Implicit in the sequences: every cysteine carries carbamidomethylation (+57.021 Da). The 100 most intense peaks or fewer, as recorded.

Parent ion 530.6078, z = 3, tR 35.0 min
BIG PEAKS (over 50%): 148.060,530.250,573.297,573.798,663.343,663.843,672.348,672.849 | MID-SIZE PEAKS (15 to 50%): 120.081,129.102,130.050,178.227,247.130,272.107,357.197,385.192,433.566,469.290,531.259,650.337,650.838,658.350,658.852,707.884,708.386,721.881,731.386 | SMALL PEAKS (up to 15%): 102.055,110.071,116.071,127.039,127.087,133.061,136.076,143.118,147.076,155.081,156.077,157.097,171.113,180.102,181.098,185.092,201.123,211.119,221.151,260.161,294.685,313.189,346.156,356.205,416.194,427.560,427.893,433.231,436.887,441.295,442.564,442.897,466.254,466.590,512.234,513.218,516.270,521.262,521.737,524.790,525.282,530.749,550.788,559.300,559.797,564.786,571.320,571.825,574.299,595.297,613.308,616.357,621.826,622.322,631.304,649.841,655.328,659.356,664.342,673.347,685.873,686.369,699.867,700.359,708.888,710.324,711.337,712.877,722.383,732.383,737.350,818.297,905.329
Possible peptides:
- ARQIFDSRGNPTVE (99%)
Mods: none
Calculated monoisotopic mass: 1588.7958 Da
Matched intensity: 46%
Measured neutral mass: 1588.802 Da
Residues whose order the peaks leave open: A1-Q3, S7-G9
Matched peaks:
ion	m/z
E immonium	102.055
F immonium	120.081
y(1)-H2O	130.050
y(1)	148.060
int. TV	201.123
b(2)-NH3	211.119
y(2)	247.130
b(3)	356.205
a(4)	441.295
b(4)	469.290
b(9) 2+	516.270
b(10)-NH3 2+	564.786
b(10) 2+	573.297
b(10) 2+ isotope	573.798
b(10) 2+ 2nd isotope	574.299
b(11)-NH3 2+	613.308
b(5)	616.357
b(11) 2+	621.826
b(11) 2+ isotope	622.322
b(12)-H2O 2+	663.343
b(12)-H2O 2+ isotope	663.843
b(12)-H2O 2+ 2nd isotope	664.342
b(12) 2+	672.348
b(12) 2+ isotope	672.849
b(12) 2+ 2nd isotope	673.347
b(13)-H2O 2+	712.877
b(13) 2+	721.881
b(13) 2+ isotope	722.383
b(6)	731.386

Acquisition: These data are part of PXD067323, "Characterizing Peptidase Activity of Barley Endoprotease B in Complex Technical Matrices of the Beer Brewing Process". Species listed for the study: Hordeum vulgare subsp. vulgare and Komagataella phaffii. Digestion enzyme: none used. Spectra were recorded on Orbitrap Fusion Lumos using HCD fragmentation.